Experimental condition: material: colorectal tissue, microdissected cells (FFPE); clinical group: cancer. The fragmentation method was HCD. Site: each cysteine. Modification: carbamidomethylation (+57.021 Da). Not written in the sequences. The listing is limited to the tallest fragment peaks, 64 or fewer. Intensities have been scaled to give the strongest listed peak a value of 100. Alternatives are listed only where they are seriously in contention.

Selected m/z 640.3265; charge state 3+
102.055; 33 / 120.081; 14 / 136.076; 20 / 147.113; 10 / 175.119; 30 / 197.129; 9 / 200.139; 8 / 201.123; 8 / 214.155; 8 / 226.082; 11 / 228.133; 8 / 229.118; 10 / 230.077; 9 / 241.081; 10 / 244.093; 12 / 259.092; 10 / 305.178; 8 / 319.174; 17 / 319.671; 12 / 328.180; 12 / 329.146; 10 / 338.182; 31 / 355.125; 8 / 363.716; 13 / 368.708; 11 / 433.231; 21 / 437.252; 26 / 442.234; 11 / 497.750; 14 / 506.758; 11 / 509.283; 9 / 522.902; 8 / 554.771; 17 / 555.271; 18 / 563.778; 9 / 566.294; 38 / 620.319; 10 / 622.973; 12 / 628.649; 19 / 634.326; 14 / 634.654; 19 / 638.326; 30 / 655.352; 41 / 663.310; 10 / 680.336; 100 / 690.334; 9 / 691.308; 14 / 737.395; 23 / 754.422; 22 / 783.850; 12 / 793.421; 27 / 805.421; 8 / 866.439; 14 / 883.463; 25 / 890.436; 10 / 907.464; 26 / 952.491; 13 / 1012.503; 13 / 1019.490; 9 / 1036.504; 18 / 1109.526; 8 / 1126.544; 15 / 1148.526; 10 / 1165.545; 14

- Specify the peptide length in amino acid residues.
  15 residues.

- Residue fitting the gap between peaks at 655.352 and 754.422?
  The gap is 99.070, which matches valine (V), residue mass 99.068.

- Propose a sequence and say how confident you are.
  1. QLRQEVEENLNEVYR 99%

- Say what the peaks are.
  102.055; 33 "imm. E" / 120.081; 14 "?" / 136.076; 20 "imm. Y" / 147.113; 10 "?" / 175.119; 30 "y1" / 197.129; 9 "?" / 200.139; 8 "internal-NL-CO" / 201.123; 8 "internal-EV-CO" / 214.155; 8 "a2" / 226.082; 11 "internal-EN-H2O" / 228.133; 8 "internal-NL" / 229.118; 10 "internal-EV" / 230.077; 9 "?" / 241.081; 10 "internal-EE-H2O" / 244.093; 12 "internal-EN" / 259.092; 10 "internal-EE" / 305.178; 8 "?" / 319.174; 17 "b5-H2O++" / 319.671; 12 "?" / 328.180; 12 "b5++" / 329.146; 10 "?" / 338.182; 31 "y2" / 355.125; 8 "?" / 363.716; 13 "?" / 368.708; 11 "b6-H2O++" / 433.231; 21 "b7-H2O++" / 437.252; 26 "y3" / 442.234; 11 "b7++" / 497.750; 14 "b8-H2O++" / 506.758; 11 "b8++" / 509.283; 9 "b4-NH3" / 522.902; 8 "?" / 554.771; 17 "b9-H2O++" / 555.271; 18 "b9-NH3++" / 563.778; 9 "b9++" / 566.294; 38 "y4" / 620.319; 10 "b10++" / 622.973; 12 "?" / 628.649; 19 "?" / 634.326; 14 "precursor-H2O+++" / 634.654; 19 "precursor-NH3+++" / 638.326; 30 "b5-NH3" / 655.352; 41 "b5" / 663.310; 10 "y5-NH3" / 680.336; 100 "y5" / 690.334; 9 "?" / 691.308; 14 "?" / 737.395; 23 "b6-NH3" / 754.422; 22 "b6" / 783.850; 12 "?" / 793.421; 27 "y6" / 805.421; 8 "?" / 866.439; 14 "b7-NH3" / 883.463; 25 "b7" / 890.436; 10 "y7-NH3" / 907.464; 26 "y7" / 952.491; 13 "?" / 1012.503; 13 "b8" / 1019.490; 9 "?" / 1036.504; 18 "y8" / 1109.526; 8 "b9-NH3" / 1126.544; 15 "b9" / 1148.526; 10 "y9-NH3" / 1165.545; 14 "y9"

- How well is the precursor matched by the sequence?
  The calculated m/z is 640.3254, so the error is +1.7 ppm.